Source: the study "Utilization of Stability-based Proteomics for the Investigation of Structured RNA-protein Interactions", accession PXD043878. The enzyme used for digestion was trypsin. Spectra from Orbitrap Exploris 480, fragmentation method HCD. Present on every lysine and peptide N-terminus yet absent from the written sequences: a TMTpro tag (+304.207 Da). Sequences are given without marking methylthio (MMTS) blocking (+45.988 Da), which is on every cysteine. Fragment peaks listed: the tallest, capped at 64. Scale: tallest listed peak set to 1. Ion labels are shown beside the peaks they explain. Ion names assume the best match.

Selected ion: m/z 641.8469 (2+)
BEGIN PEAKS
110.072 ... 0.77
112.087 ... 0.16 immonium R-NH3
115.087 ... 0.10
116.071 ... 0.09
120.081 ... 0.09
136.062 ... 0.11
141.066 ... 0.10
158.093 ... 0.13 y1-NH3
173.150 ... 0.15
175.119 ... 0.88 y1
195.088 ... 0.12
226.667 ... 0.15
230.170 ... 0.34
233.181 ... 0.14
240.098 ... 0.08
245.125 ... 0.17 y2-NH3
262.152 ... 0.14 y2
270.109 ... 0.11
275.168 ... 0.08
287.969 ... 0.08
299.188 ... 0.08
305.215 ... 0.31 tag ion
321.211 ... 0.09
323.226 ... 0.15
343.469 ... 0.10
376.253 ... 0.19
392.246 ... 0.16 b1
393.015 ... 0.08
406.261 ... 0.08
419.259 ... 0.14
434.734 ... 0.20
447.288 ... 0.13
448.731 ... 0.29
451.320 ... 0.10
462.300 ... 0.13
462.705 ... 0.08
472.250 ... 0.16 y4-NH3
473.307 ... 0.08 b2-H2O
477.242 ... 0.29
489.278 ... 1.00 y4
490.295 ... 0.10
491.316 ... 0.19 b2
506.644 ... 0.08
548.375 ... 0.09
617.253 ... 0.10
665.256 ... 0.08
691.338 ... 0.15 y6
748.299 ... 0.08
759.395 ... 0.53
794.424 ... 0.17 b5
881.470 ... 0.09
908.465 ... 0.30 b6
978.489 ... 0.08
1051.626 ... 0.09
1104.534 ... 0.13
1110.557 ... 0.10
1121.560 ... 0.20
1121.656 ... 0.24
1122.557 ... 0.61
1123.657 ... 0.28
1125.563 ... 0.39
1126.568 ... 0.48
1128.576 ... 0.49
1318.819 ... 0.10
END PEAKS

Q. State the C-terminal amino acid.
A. Arginine (R).

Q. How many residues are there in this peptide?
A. The peptide has 9 residues.

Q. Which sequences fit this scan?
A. SVTSDNLSR
Match confidence: secure
Next best: -

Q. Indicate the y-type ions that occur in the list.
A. y1, y2, y4 and y6.

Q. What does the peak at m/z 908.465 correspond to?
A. Ion b6 is the peak at m/z 908.465: the first 6 residues (SVTSDN), charge 1+.

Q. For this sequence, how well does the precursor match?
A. Calc. m/z 641.8497, error -4.4 ppm.

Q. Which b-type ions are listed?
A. b1, b2, b5 and b6.